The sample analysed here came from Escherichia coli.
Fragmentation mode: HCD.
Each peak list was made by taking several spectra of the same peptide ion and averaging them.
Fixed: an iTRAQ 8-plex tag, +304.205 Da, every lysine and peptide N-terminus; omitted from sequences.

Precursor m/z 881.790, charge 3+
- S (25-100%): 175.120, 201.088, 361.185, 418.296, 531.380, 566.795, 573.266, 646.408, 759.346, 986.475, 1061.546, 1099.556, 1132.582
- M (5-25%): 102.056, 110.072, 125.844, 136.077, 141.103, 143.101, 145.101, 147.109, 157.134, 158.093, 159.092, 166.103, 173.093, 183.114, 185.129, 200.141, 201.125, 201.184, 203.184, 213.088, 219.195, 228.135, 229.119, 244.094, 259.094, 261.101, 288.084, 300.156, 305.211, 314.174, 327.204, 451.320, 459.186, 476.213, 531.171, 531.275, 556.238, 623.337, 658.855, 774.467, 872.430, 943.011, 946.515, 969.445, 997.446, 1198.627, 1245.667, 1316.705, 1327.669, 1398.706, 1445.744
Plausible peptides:
1) LIDQGDDAIAEVLNLWPDADR (99%)
Modified residues: only the fixed ones
Chemical formula: C109[13C]7H183N30[15N]O39
Theoretical neutral mass: 2642.3495 Da
Source protein: Dual-action ribosomal maturation protein DarP (darP, P0A8X0)
Protein positions: 125-145
Organism: Escherichia coli
Identified fragments: 102.056 (imm(E)); 157.134 (internal-AI-CO); 158.093 (y1-NH3); 159.092 (imm(W)); 173.093 (internal-AE-CO); 175.120 (y1); 185.129 (internal-AI); 200.141 (internal-LN-CO); 201.088 (internal-AE); 201.125 (internal-ID-CO); 213.088 (internal-PD); 228.135 (internal-LN); 229.119 (internal-ID); 244.094 (internal-DQ); 288.084 (internal-GDD); 300.156 (internal-DAI); 305.211 (intact tag); 314.174 (internal-IAE); 327.204 (internal-VLN); 361.185 (y3); 418.296 (b1); 459.186 (y4-NH3); 476.213 (y4); 531.380 (b2); 556.238 (y5-NH3); 573.266 (y5); 646.408 (b3); 759.346 (y6); 774.467 (b4); 872.430 (y7); 946.515 (b6); 969.445 (y8-NH3); 986.475 (y8); 1061.546 (b7); 1099.556 (y9); 1132.582 (b8); 1198.627 (y10); 1245.667 (b9); 1316.705 (b10); 1327.669 (y11); 1398.706 (y12); 1445.744 (b11)